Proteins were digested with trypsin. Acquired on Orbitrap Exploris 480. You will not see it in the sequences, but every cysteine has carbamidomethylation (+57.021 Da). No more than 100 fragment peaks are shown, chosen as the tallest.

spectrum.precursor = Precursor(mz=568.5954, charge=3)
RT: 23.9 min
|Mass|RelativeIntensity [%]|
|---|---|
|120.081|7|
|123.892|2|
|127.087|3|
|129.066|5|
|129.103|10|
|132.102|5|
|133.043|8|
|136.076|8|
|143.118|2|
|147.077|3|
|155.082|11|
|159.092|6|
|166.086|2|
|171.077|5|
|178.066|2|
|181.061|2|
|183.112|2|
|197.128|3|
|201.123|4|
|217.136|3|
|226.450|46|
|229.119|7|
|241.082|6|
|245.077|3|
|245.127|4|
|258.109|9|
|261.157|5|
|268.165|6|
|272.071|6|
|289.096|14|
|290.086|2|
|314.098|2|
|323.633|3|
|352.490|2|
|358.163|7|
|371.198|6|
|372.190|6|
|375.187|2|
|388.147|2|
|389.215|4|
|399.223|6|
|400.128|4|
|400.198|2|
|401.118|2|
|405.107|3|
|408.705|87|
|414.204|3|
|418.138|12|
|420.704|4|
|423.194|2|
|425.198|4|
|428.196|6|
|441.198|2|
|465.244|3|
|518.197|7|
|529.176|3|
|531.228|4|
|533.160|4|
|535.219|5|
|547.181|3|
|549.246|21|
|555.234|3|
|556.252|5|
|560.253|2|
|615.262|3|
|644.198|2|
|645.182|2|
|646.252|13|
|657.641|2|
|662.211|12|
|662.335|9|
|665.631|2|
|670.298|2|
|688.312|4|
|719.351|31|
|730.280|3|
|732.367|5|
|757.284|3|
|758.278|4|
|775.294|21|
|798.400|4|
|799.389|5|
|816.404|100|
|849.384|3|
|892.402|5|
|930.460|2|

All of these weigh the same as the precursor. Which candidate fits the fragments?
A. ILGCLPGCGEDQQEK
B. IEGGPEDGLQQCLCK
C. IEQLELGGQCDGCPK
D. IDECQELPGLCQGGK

D, IDECQELPGLCQGGK. Matches (b and y ions) = 0 for A, 0 for B, 1 for C and 13 for D.

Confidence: secure
Assignments: 261.157 y3 +GGK; 389.215 y4 +Q; 549.246 y5 +C; 662.335 y6 +L; 719.351 y7 +G; 816.404 y8 +P; 408.705 y8++; 465.244 y9++ +L; 229.119 b2 +ID; 358.163 b3 +E; 518.197 b4 +C; 646.252 b5 +Q; 775.294 b6 +E; 129.103 y1-H2O; 372.190 y4-NH3; 799.389 y8-NH3; 400.198 y8-NH3++; 757.284 b6-H2O; 758.278 b6-NH3; 201.123 a2; 127.087 internal-PG-CO; 155.082 internal-PG; 245.077 internal-DE; 258.109 internal-QE; 268.165 internal-LPG; 289.096 internal-CQ; 400.128 internal-ECQ-H2O; 405.107 internal-DEC; 418.138 internal-ECQ; 428.196 internal-PGLC; 531.228 internal-CQEL; 547.181 internal-ECQE; 556.252 internal-PGLCQ; 133.043 imm C(cam)